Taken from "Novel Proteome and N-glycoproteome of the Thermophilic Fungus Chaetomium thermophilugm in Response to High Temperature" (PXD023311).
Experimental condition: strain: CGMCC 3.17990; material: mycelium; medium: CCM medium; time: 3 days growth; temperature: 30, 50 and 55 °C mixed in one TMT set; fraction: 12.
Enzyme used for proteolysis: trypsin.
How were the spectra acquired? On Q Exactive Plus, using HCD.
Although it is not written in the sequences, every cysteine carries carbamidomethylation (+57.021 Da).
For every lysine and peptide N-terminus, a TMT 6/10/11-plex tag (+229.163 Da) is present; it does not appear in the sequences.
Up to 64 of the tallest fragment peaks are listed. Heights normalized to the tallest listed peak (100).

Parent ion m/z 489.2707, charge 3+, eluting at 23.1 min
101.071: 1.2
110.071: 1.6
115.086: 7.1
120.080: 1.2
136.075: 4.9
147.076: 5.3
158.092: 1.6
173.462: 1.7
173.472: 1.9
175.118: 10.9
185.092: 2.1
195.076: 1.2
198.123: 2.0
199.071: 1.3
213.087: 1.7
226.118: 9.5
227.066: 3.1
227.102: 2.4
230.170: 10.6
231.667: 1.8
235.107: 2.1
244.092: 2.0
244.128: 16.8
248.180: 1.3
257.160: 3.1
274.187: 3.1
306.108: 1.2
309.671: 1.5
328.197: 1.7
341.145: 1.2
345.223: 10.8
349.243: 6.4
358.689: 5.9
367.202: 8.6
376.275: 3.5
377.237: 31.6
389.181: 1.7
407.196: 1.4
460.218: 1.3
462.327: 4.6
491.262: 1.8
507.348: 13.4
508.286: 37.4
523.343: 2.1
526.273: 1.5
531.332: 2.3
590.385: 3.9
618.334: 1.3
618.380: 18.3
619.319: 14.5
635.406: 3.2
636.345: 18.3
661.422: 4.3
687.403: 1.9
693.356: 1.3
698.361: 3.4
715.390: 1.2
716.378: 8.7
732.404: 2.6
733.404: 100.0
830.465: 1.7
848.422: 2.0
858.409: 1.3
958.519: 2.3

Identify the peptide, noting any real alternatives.
FLQDPQYAVR
How sure: 99%

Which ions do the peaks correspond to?
733.404 b4, 508.286 y4, 377.237 b1, 618.380 b3, 636.345 y5, 619.319 y5-NH3, 175.118 y1, 345.223 y3, 230.170 tag ion, 226.118 int(PQ), 716.378 b4-NH3, 367.202 y6^2, 349.243 a1, 358.689 y6-NH3^2, 136.075 imm Y, 462.327 a2, 590.385 a3, 257.160 y2-NH3, 274.187 y2, 958.519 b6, 185.092 int(DP-CO), 235.107 int(YA), 198.123 int(PQ-CO), 244.092 int(QD), 848.422 y7, 491.262 y4-NH3, 328.197 y3-NH3, 389.181 int(PQY), 213.087 int(DP), 830.465 b5, 158.092 y1-NH3, 460.218 int(PQYA), 715.390 b4-H2O, 341.145 int(QDP), 120.080 imm F, 101.071 imm Q

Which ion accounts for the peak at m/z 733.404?
m/z 733.404, ion b4, the first 4 residues (FLQD), charge 1+.

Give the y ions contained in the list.
y1, y2, y3, y4, y5, y6 and y7.